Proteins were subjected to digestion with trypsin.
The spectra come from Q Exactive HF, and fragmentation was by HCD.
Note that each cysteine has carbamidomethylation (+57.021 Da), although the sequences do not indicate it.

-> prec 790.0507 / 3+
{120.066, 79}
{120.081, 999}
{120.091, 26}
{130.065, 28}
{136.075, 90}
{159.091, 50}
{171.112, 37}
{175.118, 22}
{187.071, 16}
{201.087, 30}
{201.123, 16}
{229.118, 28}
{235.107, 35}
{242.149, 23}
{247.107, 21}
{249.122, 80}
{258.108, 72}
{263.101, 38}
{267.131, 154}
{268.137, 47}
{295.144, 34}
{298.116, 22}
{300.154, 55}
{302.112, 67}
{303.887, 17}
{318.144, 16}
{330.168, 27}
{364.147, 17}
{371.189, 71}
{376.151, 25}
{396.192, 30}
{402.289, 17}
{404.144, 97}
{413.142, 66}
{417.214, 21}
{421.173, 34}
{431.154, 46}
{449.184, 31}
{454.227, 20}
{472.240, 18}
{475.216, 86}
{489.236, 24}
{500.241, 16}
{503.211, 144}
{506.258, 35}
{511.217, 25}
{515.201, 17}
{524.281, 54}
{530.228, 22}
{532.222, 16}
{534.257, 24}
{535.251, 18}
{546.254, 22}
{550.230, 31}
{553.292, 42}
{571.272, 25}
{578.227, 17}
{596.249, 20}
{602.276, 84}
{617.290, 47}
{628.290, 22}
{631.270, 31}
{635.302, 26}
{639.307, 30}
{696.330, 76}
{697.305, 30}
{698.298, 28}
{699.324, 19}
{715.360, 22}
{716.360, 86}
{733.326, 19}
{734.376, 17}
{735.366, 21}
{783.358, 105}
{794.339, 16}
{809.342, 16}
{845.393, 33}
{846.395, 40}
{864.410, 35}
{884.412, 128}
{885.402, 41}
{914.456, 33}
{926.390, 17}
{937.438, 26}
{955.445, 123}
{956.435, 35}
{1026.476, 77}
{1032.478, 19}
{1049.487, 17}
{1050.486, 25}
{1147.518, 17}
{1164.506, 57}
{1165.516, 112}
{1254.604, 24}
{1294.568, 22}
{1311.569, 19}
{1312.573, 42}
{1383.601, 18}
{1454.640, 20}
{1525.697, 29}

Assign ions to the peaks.
175.118  y1 +R
524.281  y4 +SVY
639.307  y5 +D
696.330  y6 +G
783.358  y7 +S
884.412  y8 +T
955.445  y9 +A
1026.476  y10 +A
1254.604  y12 +DL
1525.697  y15 +AAE
404.144  b3 +[-17.0265]-QEY
503.211  b4 +V
602.276  b5 +V
715.360  b6 +I
914.456  b8 +QA
937.438  y9-H2O
376.151  a3
475.216  a4
300.154  internal DLA
371.189  internal DLAA
136.075  immonium Y

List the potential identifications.
1) [-17.0265]-QEYVVIQAAEDLAATSGDSVYR (very strong, 99%)

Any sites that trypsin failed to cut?
Zero missed sites.

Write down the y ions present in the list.
y1, y4, y5, y6, y7, y8, y9, y10, y12 and y15.

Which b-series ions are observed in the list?
b3, b4, b5, b6 and b8.

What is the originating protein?
Glutamyl aminopeptidase (Enpep, P16406, Mus musculus), residues 158 to 179.